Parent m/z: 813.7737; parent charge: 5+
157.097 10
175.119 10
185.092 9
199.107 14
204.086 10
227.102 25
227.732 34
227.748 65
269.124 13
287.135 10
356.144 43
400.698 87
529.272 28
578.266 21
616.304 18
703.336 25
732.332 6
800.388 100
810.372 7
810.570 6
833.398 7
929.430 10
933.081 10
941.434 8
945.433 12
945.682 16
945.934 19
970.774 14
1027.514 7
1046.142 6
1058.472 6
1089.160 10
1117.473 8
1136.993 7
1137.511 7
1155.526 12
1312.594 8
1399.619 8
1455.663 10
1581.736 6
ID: ASQPSPPAHEAGYSTLAQSYTSDHPSELPEEPSSPQER
Estimated confidence: 0.90
Modifications: none
Monoisotopic mass: 4063.8308 Da
Mass error: +0.3 ppm
Explained intensity: 73%
Backbone bonds with an ion: 12 of 37
Observed mass: 4063.832 Da
Residues the ladder does not order: A1-Q3, P4-A17, Q18-H24, P25-E27, P35-E37
Peaks accounted for: 800.388 = y7, 400.698 = y7++, 356.144 = PEE internal, 529.272 = y4, 227.102 = PE internal, 703.336 = y6, 578.266 = y10++, 616.304 = y5, 199.107 = PE-CO internal, 970.774 = b28+++, 269.124 = b3-H2O, 1155.526 = y10, 157.097 = PS-CO internal, 1089.160 = b31+++, 287.135 = b3, 1455.663 = b28++, 933.081 = b27+++, 929.430 = y8, 175.119 = y1, 185.092 = PS internal, 1137.511 = y10-H2O, 833.398 = b17++, 810.372 = precursor-NH3^5, 1046.142 = b30+++, 1058.472 = y9, 1581.736 = y14, 810.570 = precursor-NH3^5 M+1, 732.332 = b15-H2O++

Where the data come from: The proteins underwent trypsin digestion. Fragmentation was done with HCD.